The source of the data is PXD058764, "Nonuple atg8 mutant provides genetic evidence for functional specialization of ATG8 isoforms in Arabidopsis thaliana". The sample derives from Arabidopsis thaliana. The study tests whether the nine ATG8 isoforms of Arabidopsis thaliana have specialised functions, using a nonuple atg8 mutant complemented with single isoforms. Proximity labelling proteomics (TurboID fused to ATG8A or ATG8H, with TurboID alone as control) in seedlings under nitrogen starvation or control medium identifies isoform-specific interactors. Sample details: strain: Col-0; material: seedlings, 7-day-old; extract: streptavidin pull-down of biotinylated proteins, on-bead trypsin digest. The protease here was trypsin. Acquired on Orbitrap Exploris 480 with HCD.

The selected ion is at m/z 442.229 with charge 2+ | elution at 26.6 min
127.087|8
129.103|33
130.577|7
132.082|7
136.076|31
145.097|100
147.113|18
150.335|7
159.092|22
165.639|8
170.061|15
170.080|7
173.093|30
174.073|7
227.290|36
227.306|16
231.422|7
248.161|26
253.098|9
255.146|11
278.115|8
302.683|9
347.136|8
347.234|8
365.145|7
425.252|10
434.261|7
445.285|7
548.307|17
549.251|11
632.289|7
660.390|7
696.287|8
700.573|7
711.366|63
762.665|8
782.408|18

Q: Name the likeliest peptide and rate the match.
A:
#1 TAYNSVTK, probability 0.99

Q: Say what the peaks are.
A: {"a(2)": 145.097, "y(6)": 711.366, "y(1)-H2O": 129.103, "imm Y": 136.076, "b(2)": 173.093, "y(2)": 248.161, "y(7)": 782.408, "y(1)": 147.113, "y(5)": 548.307, "internal YNS-H2O": 347.136, "y(3)": 347.234, "internal YN": 278.115, "internal YNS": 365.145, "y(4)": 434.261}

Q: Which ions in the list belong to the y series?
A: y1, y2, y3, y4, y5, y6 and y7.

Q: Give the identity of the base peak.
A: The peak at m/z 145.097 is assigned to a(2), which represents the first 2 residues (TA), charge 1+, minus CO.

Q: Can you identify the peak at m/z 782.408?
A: The ion at m/z 782.408 is y(7), corresponding to the last 7 residues (AYNSVTK), charge 1+.